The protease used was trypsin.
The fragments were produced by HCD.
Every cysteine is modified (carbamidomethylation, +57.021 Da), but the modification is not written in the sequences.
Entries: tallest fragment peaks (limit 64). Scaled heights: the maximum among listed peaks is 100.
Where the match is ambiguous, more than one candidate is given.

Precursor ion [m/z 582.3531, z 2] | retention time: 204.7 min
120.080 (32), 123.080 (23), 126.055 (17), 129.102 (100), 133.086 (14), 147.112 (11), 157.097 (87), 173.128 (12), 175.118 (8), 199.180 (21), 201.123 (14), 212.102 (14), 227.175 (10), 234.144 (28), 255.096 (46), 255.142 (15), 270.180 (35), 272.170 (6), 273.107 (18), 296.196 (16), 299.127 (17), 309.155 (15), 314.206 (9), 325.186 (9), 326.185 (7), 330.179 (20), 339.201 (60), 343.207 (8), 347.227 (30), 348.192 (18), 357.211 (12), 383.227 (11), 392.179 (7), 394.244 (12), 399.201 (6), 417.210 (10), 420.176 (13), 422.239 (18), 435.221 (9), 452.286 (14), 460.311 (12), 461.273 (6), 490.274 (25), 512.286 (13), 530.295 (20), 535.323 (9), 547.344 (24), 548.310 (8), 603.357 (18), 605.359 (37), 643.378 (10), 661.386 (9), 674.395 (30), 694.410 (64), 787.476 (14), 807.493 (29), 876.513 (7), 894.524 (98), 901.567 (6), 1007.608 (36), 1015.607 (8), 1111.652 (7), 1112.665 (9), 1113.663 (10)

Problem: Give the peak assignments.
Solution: 147.112 (y1 +K) | 234.144 (y2 +S) | 347.227 (y3 +L) | 460.311 (y4 +L) | 547.344 (y5 +S) | 694.410 (y6 +F) | 807.493 (y7 +L) | 894.524 (y8 +S) | 1007.608 (y9 +I) | 157.097 (b1 +[Carbamyl]-I) | 270.180 (b2 +I) | 357.211 (b3 +S) | 876.513 (y8-18) | 339.201 (b3-18) | 452.286 (b4-18) | 129.102 (a1) | 173.128 (internal IS-28) | 199.180 (internal LL-28) | 201.123 (internal IS) | 227.175 (internal LL) | 296.196 (internal ISL-18) | 314.206 (internal ISL) | 330.179 (internal SLF-18) | 348.192 (internal SLF) | 435.221 (internal SLFS) | 461.273 (internal ISLF) | 120.080 (imm. F)

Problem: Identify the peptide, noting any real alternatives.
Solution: [Carbamyl]-IISLFSLLSK (0.99)